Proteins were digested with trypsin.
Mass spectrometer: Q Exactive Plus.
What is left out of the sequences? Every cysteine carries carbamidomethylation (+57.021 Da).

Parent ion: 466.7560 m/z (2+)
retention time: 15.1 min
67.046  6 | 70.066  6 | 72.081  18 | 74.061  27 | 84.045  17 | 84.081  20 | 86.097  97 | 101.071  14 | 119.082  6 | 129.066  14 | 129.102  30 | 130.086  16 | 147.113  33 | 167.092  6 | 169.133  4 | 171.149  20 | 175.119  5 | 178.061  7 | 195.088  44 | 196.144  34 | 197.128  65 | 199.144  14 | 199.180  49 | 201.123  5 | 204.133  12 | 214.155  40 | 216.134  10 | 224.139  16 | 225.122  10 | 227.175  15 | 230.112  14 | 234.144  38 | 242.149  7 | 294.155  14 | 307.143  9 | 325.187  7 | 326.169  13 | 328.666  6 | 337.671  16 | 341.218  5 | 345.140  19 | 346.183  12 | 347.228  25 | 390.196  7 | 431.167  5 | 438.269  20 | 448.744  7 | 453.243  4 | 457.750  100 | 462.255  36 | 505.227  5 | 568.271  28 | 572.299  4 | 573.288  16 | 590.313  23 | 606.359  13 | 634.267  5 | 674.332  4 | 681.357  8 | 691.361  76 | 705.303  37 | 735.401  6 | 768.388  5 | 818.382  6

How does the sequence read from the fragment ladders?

The neutral mass of the precursor (m/z 466.7560, 2+) is 931.497 Da.

From a start of water plus a proton (19.018), the y ions read from the C-terminal end:
y1 147.113: +128.095 = K
y2 234.144: +87.031 = S
y3 347.228: +113.084 = L/I
y4 462.255: +115.027 = D
y5 590.313: +128.058 = Q
y6 691.361: +101.048 = T
End of the y ladder to MH+: 241.14 = a gap (could be L/I + Q, in either order)

Putting the steps together: {241.14}TQDLSK. This is not a full sequence. I and L are not distinguished.

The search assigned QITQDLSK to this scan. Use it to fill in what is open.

QI weighs 241.143, for the gap of 241.14.
Its calculated mass is 931.497 Da, and the precursor gives 931.497.

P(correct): 0.99
Peak identities: [(74.061, "immonium T"), (84.045, "immonium Q-NH3"), (84.081, "immonium K-NH3"), (86.097, "immonium L/I"), (101.071, "a1"), (129.102, "y1-H2O"), (130.086, "y1-NH3"), (147.113, "y1"), (201.123, "LS internal"), (214.155, "a2"), (216.134, "y2-H2O"), (224.139, "b2-H2O"), (225.122, "b2-NH3"), (230.112, "TQ internal"), (234.144, "y2"), (242.149, "b2"), (325.187, "b3-H2O"), (326.169, "b3-NH3"), (337.671, "y6-NH3++"), (345.140, "TQD internal"), (346.183, "y6++"), (347.228, "y3"), (453.243, "b4-H2O"), (457.750, "parent-H2O++"), (462.255, "y4"), (568.271, "b5-H2O"), (572.299, "y5-H2O"), (573.288, "y5-NH3"), (590.313, "y5"), (674.332, "y6-NH3"), (681.357, "b6-H2O"), (691.361, "y6"), (768.388, "b7-H2O")]
Likely co-fragmented peptide: VVEPAPPPK (2+, m/z 467.27): b2 199.144, y3 341.218, y4 438.269, y6 606.359, y7 735.401